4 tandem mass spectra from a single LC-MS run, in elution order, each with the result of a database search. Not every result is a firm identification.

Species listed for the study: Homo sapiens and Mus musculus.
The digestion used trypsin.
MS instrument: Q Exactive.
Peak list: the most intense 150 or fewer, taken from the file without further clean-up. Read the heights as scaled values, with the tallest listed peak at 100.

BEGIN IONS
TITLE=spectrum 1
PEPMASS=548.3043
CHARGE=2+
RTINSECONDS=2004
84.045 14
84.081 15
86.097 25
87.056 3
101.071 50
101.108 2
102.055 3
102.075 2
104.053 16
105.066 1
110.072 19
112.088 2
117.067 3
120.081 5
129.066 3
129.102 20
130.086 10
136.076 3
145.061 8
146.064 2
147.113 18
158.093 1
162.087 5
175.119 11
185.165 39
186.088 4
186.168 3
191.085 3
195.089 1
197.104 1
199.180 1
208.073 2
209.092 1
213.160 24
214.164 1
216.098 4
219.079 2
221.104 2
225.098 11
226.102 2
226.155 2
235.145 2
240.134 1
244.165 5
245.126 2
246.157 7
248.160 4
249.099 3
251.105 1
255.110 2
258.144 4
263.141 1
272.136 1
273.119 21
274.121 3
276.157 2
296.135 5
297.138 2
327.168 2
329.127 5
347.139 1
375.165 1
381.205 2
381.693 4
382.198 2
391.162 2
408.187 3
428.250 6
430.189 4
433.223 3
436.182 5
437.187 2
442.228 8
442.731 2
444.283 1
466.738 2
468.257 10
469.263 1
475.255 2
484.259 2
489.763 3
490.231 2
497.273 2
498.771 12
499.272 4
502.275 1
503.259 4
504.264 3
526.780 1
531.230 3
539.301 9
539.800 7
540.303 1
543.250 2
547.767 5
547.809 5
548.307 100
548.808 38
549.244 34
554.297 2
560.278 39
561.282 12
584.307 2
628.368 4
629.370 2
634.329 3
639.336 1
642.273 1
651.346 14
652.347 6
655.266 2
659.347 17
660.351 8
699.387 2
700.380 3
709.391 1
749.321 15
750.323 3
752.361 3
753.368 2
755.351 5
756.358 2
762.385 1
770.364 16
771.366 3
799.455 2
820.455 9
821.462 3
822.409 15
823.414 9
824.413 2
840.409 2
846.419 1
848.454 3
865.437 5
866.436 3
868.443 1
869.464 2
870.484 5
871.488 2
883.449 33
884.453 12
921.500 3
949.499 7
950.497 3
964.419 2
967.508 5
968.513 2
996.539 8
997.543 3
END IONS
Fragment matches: y1 +K 147.113, y2 +E 276.157, y7 770.364, y8 +L 883.449, y8^2+ 442.228, y9 +L 996.539, y9^2+ 498.771, b2 +VL 213.160, b8 820.455, b9 +E 949.499, b9^2+ 475.255, y1-H2O 129.102, y1-NH3 130.086, y2-H2O 258.144, y7-H2O 752.361, y8-H2O 865.437, y8-H2O^2+ 433.223, y9-H2O^2+ 489.763, b9-NH3^2+ 466.738, a2 185.165, a9 921.500, prec-H2O^2+ 539.301, prec^2+ 548.307, E-H2O immonium 84.045, K-NH3 immonium 84.081, L/I immonium 86.097, K immonium 101.108, E immonium 102.055, a2 isotope 186.168, b2 isotope 214.164, y8^2+ isotope 442.731, y9^2+ isotope 499.272, prec-H2O^2+ isotope 539.800, prec-H2O^2+ 2nd isotope 540.303, prec^2+ isotope 548.808, y7-H2O isotope 753.368, y7 isotope 771.366, b8 isotope 821.462, y8-H2O isotope 866.436, y8 isotope 884.453, b9 isotope 950.497, y9 isotope 997.543
Proposed sequence: VLLGETGKEK and a sodium ion in place of a proton (+21.982 Da), position not fixed by the fragments (highly likely)

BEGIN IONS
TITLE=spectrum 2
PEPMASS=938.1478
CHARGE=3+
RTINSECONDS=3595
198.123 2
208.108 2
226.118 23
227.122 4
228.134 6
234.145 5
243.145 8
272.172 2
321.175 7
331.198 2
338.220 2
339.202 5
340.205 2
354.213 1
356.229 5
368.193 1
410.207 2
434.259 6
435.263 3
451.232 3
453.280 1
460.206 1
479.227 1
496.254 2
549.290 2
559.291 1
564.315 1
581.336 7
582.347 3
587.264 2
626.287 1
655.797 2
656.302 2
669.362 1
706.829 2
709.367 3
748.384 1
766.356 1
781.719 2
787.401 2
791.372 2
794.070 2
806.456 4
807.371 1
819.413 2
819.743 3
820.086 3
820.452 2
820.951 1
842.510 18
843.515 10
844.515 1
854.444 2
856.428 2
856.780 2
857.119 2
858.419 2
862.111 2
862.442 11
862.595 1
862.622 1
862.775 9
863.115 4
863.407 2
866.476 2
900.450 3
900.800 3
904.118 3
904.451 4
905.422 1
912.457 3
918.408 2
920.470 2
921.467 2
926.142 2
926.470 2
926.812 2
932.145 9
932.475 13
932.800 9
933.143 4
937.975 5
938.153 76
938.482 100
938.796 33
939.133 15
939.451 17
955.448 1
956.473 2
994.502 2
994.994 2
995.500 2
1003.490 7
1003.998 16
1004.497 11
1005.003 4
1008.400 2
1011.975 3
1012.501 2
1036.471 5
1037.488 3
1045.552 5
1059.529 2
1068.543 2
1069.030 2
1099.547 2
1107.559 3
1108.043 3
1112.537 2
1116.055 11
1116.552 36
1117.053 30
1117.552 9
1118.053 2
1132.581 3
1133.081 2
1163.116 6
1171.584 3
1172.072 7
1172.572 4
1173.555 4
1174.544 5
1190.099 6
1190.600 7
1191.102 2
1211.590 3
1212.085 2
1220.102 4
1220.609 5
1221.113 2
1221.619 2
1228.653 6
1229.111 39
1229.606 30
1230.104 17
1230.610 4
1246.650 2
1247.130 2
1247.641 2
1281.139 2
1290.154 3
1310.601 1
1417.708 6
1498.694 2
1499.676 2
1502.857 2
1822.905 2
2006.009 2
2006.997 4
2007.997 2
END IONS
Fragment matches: no assignments
Proposed sequence: no confident match

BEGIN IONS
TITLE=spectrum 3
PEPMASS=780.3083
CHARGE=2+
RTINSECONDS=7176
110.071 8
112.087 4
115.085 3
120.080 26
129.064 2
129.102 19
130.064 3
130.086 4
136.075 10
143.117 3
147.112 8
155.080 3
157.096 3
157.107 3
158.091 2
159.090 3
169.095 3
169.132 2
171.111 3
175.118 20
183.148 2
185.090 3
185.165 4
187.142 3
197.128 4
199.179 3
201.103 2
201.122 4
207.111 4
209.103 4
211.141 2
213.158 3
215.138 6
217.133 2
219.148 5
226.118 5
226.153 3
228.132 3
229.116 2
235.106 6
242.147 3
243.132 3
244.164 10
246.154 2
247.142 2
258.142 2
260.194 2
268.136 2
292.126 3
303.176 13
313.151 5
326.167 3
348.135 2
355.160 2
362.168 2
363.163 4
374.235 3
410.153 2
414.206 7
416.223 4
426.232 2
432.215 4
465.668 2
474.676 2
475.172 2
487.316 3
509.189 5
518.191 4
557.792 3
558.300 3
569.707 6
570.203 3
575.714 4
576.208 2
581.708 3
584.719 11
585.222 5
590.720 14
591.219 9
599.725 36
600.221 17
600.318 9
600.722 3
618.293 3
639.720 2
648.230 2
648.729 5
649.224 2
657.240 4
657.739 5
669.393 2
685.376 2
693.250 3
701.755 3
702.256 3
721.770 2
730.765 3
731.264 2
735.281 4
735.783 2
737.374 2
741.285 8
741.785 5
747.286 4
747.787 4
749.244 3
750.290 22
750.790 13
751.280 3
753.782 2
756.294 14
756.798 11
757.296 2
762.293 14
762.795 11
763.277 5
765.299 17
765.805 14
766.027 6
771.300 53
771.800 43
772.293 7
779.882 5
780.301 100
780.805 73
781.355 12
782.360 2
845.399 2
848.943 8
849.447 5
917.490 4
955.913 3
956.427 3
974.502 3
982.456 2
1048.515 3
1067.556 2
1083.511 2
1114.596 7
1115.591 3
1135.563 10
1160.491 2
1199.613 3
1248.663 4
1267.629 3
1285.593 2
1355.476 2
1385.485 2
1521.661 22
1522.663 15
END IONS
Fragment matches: no assignments
Proposed sequence: unassigned

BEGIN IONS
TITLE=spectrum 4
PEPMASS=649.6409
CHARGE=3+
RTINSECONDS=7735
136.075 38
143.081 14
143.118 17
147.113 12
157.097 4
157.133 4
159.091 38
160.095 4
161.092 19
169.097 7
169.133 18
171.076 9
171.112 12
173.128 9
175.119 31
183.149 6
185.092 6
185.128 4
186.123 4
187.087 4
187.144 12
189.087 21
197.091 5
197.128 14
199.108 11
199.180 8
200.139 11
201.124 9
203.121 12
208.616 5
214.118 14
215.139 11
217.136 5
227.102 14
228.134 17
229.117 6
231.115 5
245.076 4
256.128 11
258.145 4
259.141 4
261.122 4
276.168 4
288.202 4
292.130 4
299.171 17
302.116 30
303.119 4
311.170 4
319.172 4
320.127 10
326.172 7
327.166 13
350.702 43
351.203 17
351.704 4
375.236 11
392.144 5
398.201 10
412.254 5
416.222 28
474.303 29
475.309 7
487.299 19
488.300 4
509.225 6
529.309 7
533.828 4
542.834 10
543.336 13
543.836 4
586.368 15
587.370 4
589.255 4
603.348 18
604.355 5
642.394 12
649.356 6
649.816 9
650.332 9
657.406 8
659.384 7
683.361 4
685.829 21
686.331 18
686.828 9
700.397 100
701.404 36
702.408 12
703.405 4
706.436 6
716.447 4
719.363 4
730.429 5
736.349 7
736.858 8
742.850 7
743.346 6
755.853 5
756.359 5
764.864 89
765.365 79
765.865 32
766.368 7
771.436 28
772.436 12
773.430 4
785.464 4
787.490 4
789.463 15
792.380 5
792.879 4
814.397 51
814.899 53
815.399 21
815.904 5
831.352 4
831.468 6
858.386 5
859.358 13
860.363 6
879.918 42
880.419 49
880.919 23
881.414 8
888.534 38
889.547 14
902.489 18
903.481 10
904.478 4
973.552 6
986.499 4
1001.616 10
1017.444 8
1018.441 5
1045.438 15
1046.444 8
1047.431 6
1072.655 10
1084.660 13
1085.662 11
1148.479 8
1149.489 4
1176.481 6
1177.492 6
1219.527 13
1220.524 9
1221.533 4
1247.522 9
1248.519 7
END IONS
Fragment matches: no assignments
Proposed sequence: no confident match